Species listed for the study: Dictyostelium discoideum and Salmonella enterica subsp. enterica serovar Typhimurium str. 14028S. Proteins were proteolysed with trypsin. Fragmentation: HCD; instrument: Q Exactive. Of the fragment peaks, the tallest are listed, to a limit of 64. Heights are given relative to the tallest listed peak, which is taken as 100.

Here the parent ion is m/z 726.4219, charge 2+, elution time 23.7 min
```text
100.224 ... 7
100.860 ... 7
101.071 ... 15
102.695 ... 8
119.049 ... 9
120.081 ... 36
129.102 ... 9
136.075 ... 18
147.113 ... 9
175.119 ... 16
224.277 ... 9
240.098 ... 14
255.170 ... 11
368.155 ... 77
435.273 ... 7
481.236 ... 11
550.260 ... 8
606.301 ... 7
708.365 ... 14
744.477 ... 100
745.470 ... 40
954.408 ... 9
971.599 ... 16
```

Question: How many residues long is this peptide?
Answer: The peptide is 12 residues long.

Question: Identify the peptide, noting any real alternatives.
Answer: [Gln->pyro-Glu]-QQQLNIPIVFIR
ID confidence: confident
Lower-ranked matches: -

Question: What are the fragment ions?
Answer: 744.477 [y6] | 368.155 [b3] | 120.081 [imm(F)] | 971.599 [y8] | 175.119 [y1] | 101.071 [imm(Q)] | 240.098 [b2] | 708.365 [b6] | 481.236 [b4] | 435.273 [y3]

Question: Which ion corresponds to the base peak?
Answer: You are looking at y6 at m/z 744.477, which corresponds to the last 6 residues (PIVFIR), charge 1+.

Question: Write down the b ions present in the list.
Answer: b2, b3, b4 and b6.

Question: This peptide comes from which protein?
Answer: Probable mitochondrial Rho GTPase gemA (gemA, Q55G45, Dictyostelium discoideum), residues 518 to 529.